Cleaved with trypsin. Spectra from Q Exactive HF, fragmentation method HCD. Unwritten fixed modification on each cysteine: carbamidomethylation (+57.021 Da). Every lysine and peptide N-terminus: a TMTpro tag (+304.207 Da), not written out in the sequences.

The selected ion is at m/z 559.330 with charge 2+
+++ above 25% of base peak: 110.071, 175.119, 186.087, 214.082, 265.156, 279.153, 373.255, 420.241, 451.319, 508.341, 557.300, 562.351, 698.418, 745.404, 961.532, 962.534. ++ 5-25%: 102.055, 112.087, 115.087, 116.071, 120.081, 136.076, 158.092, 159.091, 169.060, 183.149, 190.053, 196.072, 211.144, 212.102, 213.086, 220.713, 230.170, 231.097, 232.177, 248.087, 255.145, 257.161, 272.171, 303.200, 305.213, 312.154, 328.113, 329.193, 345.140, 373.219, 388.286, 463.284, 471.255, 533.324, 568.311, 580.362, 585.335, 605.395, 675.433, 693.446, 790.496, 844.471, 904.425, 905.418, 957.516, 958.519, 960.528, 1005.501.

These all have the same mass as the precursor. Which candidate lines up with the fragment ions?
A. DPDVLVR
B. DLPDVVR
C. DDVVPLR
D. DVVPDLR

B, peptide DLPDVVR.

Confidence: fairly confident
Assignments: 112.087: immonium R-NH3, 158.092: y1-NH3, 175.119: y1, 257.161: y2-NH3, 305.213: cleaved tag, 312.154: int(PDV), 373.255: y3, 420.241: b1, 471.255: y4-NH3, 533.324: b2, 568.311: y5-NH3, 585.335: y5, 698.418: y6, 745.404: b4, 844.471: b5